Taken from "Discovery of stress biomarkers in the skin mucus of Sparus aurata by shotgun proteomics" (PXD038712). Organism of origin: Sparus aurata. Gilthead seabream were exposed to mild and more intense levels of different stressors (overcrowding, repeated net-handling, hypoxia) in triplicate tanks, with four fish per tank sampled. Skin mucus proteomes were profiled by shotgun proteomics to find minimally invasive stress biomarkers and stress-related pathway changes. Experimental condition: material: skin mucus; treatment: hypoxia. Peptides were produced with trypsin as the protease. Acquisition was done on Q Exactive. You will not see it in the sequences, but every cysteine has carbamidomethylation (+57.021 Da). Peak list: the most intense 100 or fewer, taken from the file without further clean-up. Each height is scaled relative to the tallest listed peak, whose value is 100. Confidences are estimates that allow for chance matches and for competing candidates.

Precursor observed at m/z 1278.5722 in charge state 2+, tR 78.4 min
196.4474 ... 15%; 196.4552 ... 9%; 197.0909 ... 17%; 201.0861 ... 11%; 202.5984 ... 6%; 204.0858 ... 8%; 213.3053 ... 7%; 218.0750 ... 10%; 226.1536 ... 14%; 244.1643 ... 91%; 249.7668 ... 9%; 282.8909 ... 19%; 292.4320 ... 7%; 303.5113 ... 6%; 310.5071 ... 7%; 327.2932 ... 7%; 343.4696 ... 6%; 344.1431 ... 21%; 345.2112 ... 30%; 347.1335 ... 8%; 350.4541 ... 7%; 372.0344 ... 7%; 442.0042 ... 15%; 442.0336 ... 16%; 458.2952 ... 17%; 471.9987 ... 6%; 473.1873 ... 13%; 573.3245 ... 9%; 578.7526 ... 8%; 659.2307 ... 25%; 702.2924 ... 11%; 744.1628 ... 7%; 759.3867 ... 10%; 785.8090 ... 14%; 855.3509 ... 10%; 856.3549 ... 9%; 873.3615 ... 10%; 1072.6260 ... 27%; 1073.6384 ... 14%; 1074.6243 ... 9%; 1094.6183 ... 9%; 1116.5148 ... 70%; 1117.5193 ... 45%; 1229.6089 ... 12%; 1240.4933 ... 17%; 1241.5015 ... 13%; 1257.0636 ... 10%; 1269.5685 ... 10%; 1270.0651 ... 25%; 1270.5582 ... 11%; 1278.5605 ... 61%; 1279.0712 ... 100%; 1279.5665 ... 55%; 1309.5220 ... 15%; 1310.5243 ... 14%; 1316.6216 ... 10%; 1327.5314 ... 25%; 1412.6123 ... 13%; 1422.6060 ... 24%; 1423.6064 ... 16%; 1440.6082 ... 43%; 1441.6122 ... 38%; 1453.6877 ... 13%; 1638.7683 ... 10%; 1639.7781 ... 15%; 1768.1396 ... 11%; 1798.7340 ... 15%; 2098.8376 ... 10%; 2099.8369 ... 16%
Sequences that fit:
- (ac)-TAEEQTSEGQHSIPMEGEDITPK: 99%
Mods: acetylation on the N-terminus; Calculated mass: 2555.1333 Da; Backbone bonds with an ion: 13 of 22; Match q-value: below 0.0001; Protein match: peptidylprolyl isomerase (FKBP4, A0A671VNT5); Location: 2-24; Protein's organism: Sparus aurata
Identified fragments: y2 = 244.1643, y3 = 345.2112, y4 = 458.2952, y5 = 573.3245, y7 = 759.3867, y10 = 1116.5148, y11 = 1229.6089, y12 = 1316.6216, y13 = 1453.6877, y15 = 1638.7683, b3 = 344.1431, b4 = 473.1873, b6 = 702.2924, b11 = 1240.4933, b12 = 1327.5314, b13 = 1440.6082, b19 = 2098.8376, y2-H2O = 226.1536, b2-H2O = 197.0909, b12-H2O = 1309.5220, b13-H2O = 1422.6060, a13 = 1412.6123, prec-H2O++ = 1269.5685, prec-NH3++ = 1270.0651, prec++ = 1278.5605, internal AE = 201.0861, internal PMEGED = 659.2307, y10 isotope = 1117.5193, b11 isotope = 1241.5015, prec-NH3++ isotope = 1270.5582, prec++ isotope = 1279.0712, prec++ 2nd isotope = 1279.5665, b12-H2O isotope = 1310.5243, b13-H2O isotope = 1423.6064, b13 isotope = 1441.6122, y15 isotope = 1639.7781, b19 isotope = 2099.8369